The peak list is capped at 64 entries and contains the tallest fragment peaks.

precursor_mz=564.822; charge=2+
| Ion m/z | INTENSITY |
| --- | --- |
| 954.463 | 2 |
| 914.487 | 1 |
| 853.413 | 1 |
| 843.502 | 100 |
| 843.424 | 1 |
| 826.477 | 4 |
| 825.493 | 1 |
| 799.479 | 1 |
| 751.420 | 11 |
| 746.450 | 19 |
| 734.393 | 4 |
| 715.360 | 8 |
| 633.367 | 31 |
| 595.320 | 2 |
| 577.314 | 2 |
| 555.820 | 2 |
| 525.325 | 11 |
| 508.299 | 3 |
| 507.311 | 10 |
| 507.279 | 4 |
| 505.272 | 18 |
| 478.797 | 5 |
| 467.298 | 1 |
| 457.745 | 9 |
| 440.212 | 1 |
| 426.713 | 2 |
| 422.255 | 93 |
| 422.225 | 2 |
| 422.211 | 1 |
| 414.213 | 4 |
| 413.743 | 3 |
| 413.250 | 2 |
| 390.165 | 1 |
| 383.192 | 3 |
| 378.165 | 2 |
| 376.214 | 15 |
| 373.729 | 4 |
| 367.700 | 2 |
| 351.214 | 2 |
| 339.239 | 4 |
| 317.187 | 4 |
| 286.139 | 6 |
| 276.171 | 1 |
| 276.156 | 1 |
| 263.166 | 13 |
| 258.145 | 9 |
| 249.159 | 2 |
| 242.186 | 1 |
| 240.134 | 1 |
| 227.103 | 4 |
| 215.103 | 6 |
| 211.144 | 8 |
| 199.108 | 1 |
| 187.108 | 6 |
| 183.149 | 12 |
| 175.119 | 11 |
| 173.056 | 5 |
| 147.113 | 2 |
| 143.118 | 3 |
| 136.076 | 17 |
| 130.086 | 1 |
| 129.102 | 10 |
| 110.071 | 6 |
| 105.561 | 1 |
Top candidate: DGLPLKQTTR
How sure: 99%
Other candidates: n/a
Modifications: none
Molecular formula: C48H85N15O16
Theoretical neutral mass: 1127.6299 Da
Share of listed intensity explained: 68%
Cleavages seen: 7 of 9
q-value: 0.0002
Protein match: Titin (TTN, Q8WZ42)
Protein's organism: Homo sapiens
Marked peaks: 173.056 b2 | 175.119 y1 | 183.149 int. LP-CO | 211.144 int. LP | 242.186 int. LK | 258.145 a3 | 286.139 b3 | 317.187 y5++ | 339.239 int. PLK | 373.729 y6++ | 383.192 b4 | 413.250 y7-H2O++ | 413.743 y7-NH3++ | 422.255 y7++ | 467.298 int. PLKQ | 478.797 y8++ | 505.272 y4 | 507.311 y9++ | 555.820 precursor-H2O++ | 633.367 y5 | 746.450 y6 | 825.493 y7-H2O | 826.477 y7-NH3 | 843.502 y7

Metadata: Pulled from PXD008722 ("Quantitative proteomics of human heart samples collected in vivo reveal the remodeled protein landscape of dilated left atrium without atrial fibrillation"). organism=Homo sapiens. Sample details: material: right atrium biopsy; clinical group: mitral valve regurgitation; fraction: 4. The protein sample was treated with trypsin for digestion. MS2 spectra: HCD, acquired on Q Exactive.